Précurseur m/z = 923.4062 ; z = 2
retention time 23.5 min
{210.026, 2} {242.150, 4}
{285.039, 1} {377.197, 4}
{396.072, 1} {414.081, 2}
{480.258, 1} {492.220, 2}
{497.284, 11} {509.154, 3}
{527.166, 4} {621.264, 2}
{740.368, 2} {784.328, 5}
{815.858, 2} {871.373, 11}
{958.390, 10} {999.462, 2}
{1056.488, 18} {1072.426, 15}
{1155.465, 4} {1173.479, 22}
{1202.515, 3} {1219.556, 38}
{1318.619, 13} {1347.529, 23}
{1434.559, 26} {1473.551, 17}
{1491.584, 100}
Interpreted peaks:
ion	m/z
y3+	377.197
y4+	492.220
y5+	621.264
y6+	784.328
y8+	958.390
y9+	1072.426
y10+	1173.479
y11+	1347.529
y12+	1434.559
y13+	1491.584
b3+	242.150
y10-H2O+	1155.465
Likeliest peptide: AGLIGSC(+71.04)TNSSYEDMAR (probable, 90%)
PTMs: propionamide on C7
Elemental formula: C74H120N22O29S2
Calculated mass: 1844.8033 Da
Explained intensity: 63%
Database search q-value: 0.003
Observed mass: 1844.798 Da
Residues whose order the peaks leave open: A1-L3, M15-R17

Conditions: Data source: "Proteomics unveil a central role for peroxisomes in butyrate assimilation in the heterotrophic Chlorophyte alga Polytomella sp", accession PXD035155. The sample was taken from Polytomella sp. SAG 198.80. Recorded for this sample: strain: SAG 198.80; material: cells; medium: HAP medium with acetate (1 gC/L); time: exponential growth phase. Digestion of the proteins employed trypsin. The spectra were recorded on Q Exactive HF.